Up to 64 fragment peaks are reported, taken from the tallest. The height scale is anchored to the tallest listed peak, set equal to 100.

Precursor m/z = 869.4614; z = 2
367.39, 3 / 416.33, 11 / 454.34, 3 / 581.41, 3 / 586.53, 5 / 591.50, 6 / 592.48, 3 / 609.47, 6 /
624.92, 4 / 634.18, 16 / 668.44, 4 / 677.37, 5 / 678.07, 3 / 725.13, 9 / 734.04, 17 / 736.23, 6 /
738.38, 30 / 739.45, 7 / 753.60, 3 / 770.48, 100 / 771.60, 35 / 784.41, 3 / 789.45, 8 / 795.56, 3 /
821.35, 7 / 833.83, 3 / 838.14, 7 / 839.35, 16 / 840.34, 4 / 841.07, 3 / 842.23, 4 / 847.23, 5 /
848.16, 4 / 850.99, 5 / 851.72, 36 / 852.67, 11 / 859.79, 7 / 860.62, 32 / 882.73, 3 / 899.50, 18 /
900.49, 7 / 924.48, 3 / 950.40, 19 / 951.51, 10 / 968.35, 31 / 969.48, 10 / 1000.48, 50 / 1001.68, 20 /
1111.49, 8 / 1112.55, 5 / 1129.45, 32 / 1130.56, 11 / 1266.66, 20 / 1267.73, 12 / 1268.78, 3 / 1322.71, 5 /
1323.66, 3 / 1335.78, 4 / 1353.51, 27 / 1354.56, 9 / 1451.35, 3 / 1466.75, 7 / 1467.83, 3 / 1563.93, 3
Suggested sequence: [Carbamidomethyl]-LTLSHETEPSGIGALR
Reliability: leaning, 75%
Close rivals: -
Annotated peaks:
mz,ion
416.33,y4
586.53,y6
770.48,y8
899.50,y9
1000.48,y10
1129.45,y11
1266.66,y12
634.18,y12++
1353.51,y13
677.37,y13++
1466.75,y14
734.04,y14++
784.41,y15++
609.47,b5
738.38,b6
839.35,b7
968.35,b8
1322.71,b12
1563.93,b15
1111.49,y11-H2O
1335.78,y13-H2O
725.13,y14-H2O++
367.39,b3-H2O
454.34,b4-H2O
821.35,b7-H2O
950.40,b8-H2O
581.41,a5
860.62,prec-H2O++
739.45,b6 isotope
771.60,y8 isotope
840.34,b7 isotope
900.49,y9 isotope
951.51,b8-H2O isotope
969.48,b8 isotope
1130.56,y11 isotope
1267.73,y12 isotope
1323.66,b12 isotope
1354.56,y13 isotope
1467.83,y14 isotope

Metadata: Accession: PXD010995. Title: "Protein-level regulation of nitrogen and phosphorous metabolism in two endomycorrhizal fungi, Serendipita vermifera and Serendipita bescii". Species: Serendipita vermifera MAFF 305830. Experimental condition: method: 2D LC-MS/MS, LTQ Orbitrap. The proteins had been digested by trypsin. Fragment masses are of low resolution, good to about 0.5 m/z.